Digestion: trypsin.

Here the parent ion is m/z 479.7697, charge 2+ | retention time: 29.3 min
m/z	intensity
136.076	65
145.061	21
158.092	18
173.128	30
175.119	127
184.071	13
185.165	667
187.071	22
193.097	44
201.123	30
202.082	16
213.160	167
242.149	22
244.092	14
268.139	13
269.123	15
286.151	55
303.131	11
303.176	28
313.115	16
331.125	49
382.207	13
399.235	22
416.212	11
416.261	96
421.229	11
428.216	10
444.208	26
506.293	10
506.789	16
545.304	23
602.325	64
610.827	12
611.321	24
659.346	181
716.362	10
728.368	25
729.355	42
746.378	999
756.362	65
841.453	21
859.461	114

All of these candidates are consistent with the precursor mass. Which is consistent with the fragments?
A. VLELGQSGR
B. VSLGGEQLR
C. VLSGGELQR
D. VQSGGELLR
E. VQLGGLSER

Answer: C
Matched ions (b and y): 4 for A, 6 for B, 9 for C, 2 for D and 2 for E.

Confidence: 0.99
Matched peaks: 175.119: y1 | 303.176: y2 | 416.261: y3 | 545.304: y4 | 602.325: y5 | 659.346: y6 | 746.378: y7 | 859.461: y8 | 213.160: b2 | 158.092: y1-NH3 | 286.151: y2-NH3 | 399.235: y3-NH3 | 728.368: y7-H2O | 729.355: y7-NH3 | 841.453: y8-H2O | 421.229: y8-H2O²⁺ | 185.165: a2 | 145.061: int. SG | 173.128: int. LS-CO | 184.071: int. SGG-H2O | 187.071: int. GE | 201.123: int. LS | 202.082: int. SGG | 242.149: int. LQ | 244.092: int. GGE | 331.125: int. SGGE | 428.216: int. GELQ